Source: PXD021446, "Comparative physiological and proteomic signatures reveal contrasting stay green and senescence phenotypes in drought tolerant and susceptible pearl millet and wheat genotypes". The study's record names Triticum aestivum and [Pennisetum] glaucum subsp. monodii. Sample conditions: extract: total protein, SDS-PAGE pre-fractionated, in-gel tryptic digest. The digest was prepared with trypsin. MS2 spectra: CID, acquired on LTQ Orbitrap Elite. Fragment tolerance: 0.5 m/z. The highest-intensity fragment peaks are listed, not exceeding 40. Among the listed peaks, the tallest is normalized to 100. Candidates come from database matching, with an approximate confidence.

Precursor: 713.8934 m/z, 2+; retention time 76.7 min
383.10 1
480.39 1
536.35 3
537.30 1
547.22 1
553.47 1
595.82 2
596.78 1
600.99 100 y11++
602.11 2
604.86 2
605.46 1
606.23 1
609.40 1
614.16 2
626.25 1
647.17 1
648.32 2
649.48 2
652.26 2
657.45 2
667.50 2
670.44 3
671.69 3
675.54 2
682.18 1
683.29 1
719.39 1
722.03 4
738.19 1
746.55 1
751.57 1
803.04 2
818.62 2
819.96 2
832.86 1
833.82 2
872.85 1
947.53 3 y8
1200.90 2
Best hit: LLPGVEVNDEITK (confidence 0.98)
Intensity explained: 62%; Precursor neutral mass: 1425.772 Da; Residues whose order the peaks leave open: P3-V5, E6-K13